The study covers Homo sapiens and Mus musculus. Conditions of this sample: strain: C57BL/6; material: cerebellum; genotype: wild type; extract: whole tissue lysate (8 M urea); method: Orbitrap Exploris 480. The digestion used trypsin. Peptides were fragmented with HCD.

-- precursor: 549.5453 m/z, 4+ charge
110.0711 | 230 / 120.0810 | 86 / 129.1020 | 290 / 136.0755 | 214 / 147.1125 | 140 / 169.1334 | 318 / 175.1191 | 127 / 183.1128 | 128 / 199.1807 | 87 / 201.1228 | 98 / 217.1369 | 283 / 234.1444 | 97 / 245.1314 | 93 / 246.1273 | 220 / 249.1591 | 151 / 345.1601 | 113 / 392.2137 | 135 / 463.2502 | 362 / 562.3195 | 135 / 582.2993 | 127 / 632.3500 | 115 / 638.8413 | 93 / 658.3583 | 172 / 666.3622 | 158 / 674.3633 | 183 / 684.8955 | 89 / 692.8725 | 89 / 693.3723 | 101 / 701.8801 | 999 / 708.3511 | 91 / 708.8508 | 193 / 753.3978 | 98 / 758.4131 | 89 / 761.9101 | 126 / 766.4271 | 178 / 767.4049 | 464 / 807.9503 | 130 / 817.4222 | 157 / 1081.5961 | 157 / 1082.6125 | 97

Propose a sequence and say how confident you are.
1. C(cam)LAVHPDRITIATGQVAGTSK (prob. 0.99)

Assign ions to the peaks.
  463.2502 y(5)
  129.1020 y(1)-H2O
  110.0711 Imm-H
  246.1273 a(2)
  674.3633 b(12)^2+
  817.4222 b(15)^2+
  147.1125 y(1)
  392.2137 y(4)
  562.3195 y(6)
  807.9503 y(16)^2+
  582.2993 b(10)^2+
  345.1601 b(3)
  753.3978 b(14)^2+
  234.1444 y(2)
  638.8413 b(11)^2+

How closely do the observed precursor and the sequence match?
The calculated m/z equals 549.5455; accordingly, the error equals -0.3 ppm.

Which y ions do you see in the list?
y1, y2, y4, y5, y6 and y16.

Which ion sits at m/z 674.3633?
m/z 674.3633, ion b(12)^2+, the first 12 residues (CLAVHPDRITIA), charge 2+.

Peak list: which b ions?
b3, b10, b11, b12, b14 and b15.